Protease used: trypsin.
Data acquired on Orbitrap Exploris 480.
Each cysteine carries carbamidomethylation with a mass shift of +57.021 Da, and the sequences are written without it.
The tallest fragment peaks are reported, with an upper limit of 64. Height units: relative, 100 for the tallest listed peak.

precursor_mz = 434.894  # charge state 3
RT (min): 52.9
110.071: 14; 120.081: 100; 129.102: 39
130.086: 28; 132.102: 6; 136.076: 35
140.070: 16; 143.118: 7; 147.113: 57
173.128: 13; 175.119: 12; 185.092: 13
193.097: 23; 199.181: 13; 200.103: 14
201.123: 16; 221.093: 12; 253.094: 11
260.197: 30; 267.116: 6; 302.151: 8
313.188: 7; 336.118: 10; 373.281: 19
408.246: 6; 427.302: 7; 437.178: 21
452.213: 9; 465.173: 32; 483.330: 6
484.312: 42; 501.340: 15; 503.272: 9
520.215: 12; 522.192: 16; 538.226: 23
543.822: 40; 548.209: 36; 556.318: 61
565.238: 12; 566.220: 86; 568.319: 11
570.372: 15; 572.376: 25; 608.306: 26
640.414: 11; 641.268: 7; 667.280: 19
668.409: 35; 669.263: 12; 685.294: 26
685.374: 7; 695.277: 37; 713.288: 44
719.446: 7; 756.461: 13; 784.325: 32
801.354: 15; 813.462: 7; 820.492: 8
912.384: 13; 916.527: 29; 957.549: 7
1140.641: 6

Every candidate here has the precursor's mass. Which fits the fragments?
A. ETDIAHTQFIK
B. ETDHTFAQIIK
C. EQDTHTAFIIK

Answer: B

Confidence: secure, 99%
Peaks accounted for: H immonium = 110.071; F immonium = 120.081; y1-H2O = 129.102; y1-NH3 = 130.086; y1 = 147.113; int AQ = 200.103; int DH = 253.094; y2 = 260.197; int AQI = 313.188; y3 = 373.281; b4-H2O = 465.173; y4-H2O = 483.330; y4-NH3 = 484.312; y4 = 501.340; b5-H2O = 566.220; y5 = 572.376; b6-H2O = 713.288; y6 = 719.446; b7-H2O = 784.325; y7 = 820.492; b8-H2O = 912.384; y8 = 957.549